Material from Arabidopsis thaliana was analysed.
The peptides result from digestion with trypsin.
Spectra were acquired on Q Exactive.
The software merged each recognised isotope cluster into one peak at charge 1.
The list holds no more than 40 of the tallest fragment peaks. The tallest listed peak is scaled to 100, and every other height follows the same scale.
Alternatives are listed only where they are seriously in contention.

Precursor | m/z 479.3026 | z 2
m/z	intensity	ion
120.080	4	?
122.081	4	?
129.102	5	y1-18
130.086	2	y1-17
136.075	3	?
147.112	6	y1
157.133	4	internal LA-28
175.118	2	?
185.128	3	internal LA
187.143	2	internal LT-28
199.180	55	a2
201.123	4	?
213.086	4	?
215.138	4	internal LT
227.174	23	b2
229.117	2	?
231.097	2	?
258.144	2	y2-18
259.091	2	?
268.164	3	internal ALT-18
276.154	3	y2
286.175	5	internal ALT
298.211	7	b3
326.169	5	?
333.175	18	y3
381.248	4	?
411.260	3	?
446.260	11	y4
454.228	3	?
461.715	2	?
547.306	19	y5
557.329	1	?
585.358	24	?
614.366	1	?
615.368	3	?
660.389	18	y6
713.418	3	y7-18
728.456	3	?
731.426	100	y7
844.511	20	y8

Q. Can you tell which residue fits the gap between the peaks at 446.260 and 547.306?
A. Observed 101.046, residue mass 101.048, matched to threonine (T).

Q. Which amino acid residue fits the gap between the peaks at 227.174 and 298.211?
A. The gap equals 71.037 and corresponds to alanine (A), which has a residue mass of 71.037.

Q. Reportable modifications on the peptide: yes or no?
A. Negative.

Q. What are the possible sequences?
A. LLALTIGEK
Estimated probability: 99%

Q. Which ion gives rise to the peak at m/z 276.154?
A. The ion observed at m/z 276.154 is y2. It represents the last 2 residues (EK), charge 1+.

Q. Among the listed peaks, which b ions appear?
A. b2 and b3.

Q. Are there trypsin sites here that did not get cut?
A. No.